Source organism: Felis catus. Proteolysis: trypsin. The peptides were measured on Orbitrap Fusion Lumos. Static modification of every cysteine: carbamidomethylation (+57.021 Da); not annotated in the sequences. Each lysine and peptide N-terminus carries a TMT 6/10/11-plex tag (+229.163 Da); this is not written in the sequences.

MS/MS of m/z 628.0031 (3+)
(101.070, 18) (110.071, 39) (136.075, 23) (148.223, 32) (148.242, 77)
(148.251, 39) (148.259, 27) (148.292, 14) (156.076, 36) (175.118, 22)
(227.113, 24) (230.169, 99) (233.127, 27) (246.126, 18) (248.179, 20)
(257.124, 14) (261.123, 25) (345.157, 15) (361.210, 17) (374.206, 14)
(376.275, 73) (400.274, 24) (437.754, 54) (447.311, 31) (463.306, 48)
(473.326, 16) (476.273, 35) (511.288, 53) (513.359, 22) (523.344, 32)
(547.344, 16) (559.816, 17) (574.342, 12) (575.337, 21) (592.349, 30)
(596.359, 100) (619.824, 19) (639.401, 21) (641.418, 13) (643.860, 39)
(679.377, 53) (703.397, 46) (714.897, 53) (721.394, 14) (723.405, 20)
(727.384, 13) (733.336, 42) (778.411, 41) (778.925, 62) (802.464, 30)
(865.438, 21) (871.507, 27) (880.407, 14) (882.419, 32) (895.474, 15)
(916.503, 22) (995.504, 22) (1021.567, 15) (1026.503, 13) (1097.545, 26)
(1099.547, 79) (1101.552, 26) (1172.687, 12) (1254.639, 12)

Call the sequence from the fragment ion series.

Precursor m/z 628.0031, charge 3+, neutral mass 1880.987 Da.

y-ion ladder, read starting at the C-terminus, from H2O plus a proton (19.018):
y1 376.275: +357.257 = K(+229.16)
y2 463.306: +87.031 = S
y3 592.349: +129.043 = E
y4 721.394: +129.045 = E
y5 778.411: +57.017 = G
y6 865.438: +87.027 = S
How far from the last y ion to MH+? 1016.56 = a gap, not read here

b series, N-terminal residue first, counted from a proton (1.007):
b2 476.273: +475.266 = a gap that may be M(+15.99) + V, after taking off the terminal +229.16 (this step gives no order)
b3 575.337: +99.064 = V
b4 703.397: +128.060 = Q
b5 802.464: +99.067 = V
b6 916.503: +114.039 = N

b 916.503 plus y 865.438 differs from the neutral mass plus two protons by 101.06 = T

Result: <gap 475.266>VQVNTSGEESK, incomplete where a mass is shown.

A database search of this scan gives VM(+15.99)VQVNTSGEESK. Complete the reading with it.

(+229.16)-VM(+15.99) weighs 475.267, for the gap of 475.266.
The whole peptide comes to 1880.992 Da, against 1880.987 measured.

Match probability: 0.99
Marked peaks: 101.070 imm(Q); 230.169 whole tag; 376.275 y1; 463.306 y2; 476.273 b2; 547.344 a3; 574.342 y3-H2O; 575.337 b3; 592.349 y3; 639.401 b4-CH4SO; 703.397 b4; 721.394 y4; 778.411 y5; 802.464 b5; 865.438 y6; 916.503 b6